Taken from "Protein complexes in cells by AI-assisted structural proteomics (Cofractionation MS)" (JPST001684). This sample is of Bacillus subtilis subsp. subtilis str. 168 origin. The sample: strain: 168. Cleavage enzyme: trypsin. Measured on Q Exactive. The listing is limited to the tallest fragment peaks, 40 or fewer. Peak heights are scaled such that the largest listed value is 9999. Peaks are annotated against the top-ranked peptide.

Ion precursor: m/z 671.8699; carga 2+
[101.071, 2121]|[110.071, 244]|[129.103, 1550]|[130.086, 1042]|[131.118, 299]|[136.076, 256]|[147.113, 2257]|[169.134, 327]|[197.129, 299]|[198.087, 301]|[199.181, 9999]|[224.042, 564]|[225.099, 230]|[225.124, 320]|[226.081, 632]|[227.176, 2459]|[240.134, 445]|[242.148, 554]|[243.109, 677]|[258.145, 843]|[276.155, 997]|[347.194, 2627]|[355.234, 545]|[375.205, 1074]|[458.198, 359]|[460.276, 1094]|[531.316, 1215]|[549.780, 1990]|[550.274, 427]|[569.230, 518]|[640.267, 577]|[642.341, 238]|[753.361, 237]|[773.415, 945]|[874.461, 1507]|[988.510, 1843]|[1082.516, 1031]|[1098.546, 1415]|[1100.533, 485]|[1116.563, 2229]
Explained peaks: 147.113: y_1, 276.155: y_2, 347.194: y_3, 460.276: y_4, 531.316: y_5, 773.415: y_7, 874.461: y_8, 988.510: y_9, 1116.563: y_10, 227.176: b_2, 355.234: b_3, 129.103: y_1-H2O, 130.086: y_1-NH3, 258.145: y_2-H2O, 642.341: y_6-NH3, 1098.546: y_10-H2O, 549.780: y_10-H2O²⁺, 550.274: y_10-NH3²⁺, 199.181: a_2, 242.148: internal IQ, 243.109: internal QN, 458.198: internal QNTN, 101.071: imm. Q
Likeliest peptide: LIQNTNQALAEK
Match confidence: confident
Mods: none
Formula: C57H99N17O20
Calculated mass: 1341.7252 Da
Precursor error: +0.0 ppm
Explained intensity: 83%
Bond coverage: 9 of 11
From protein: Uncharacterized protein YaaN (yaaN, P37535)
Location: 255-266
Taxon: Bacillus subtilis
Residues the ladder does not order: N6-Q7